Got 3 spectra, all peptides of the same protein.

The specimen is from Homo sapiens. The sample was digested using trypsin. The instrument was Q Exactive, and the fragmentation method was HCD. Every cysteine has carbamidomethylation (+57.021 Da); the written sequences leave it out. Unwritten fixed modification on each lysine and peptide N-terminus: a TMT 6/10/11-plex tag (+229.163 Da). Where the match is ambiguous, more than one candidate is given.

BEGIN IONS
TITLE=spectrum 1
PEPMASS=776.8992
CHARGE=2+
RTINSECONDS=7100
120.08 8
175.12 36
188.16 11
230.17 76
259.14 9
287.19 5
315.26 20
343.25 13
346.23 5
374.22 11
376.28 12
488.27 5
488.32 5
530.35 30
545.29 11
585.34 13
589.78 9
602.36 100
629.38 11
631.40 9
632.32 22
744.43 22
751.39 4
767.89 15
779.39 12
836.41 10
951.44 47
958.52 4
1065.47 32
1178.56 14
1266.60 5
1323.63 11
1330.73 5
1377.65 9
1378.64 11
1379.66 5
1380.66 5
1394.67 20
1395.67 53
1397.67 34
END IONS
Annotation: 120.08 is imm. F; 175.12 is y1; 230.17 is whole tag; 259.14 is y2-NH3; 287.19 is b1; 346.23 is a2; 374.22 is b2; 488.27 is b4; 488.32 is y4; 545.29 is b5; 585.34 is y5-NH3; 602.36 is y5; 632.32 is b6; 751.39 is a7; 767.89 is precursor-H2O++; 779.39 is b7; 836.41 is b8; 951.44 is b9; 1065.47 is b10; 1178.56 is b11; 1266.60 is y13
Ranking:
* GSGGGSFGDNLVTR | confident, 99%

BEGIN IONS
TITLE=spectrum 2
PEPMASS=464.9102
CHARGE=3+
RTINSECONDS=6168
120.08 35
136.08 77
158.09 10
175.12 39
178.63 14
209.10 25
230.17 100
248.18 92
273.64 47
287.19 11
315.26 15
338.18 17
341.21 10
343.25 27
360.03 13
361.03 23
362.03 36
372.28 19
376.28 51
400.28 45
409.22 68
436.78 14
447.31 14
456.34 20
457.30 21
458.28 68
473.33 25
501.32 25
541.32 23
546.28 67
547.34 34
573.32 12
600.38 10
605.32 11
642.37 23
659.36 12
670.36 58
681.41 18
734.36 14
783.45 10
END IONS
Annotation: 136.08 is imm. Y; 158.09 is y1-NH3; 175.12 is y1; 230.17 is whole tag; 273.64 is y4++; 315.26 is a1; 338.18 is y2; 343.25 is b1; 409.22 is y3; 458.28 is b2; 541.32 is b3-CH4SO; 546.28 is y4; 605.32 is b3; 659.36 is y5; 670.36 is b4-CH4SO; 734.36 is b4; 783.45 is b5-CH4SO
Ranking:
* LDM[Oxidation]EIHAYR | confident, 99%

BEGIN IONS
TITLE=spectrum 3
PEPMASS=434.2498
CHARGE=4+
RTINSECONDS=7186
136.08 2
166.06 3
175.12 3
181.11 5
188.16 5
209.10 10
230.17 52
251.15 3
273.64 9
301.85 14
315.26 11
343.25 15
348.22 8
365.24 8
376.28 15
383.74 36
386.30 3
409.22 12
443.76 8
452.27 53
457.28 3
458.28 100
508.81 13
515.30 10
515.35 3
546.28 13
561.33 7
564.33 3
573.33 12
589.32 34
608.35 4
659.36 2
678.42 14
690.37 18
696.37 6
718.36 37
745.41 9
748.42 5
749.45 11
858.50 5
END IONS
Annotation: 136.08 is imm. Y; 181.11 is internal HA-CO; 209.10 is internal HA; 230.17 is whole tag; 251.15 is internal IH; 301.85 is y5+++; 315.26 is a1; 343.25 is b1; 348.22 is y3++; 376.28 is y1; 383.74 is y4++; 443.76 is y5-NH3++; 452.27 is y5++; 458.28 is b2; 508.81 is y6++; 515.35 is y2-NH3; 561.33 is a3; 564.33 is y7-H2O++; 573.33 is y7++; 589.32 is b3; 678.42 is y3-NH3; 690.37 is a4; 696.37 is y9++; 718.36 is b4; 749.45 is y4-NH3
Ranking:
* LDMEIHAYRK | confident, 99%

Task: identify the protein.
Prelamin-A/C (LMNA, P02545).

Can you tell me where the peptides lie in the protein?
LDMEIHAYR (369-377), LDMEIHAYRK (369-378), GSGGGSFGDNLVTR (631-644).

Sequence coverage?
Residue count: 24 covered of 664 total (4%).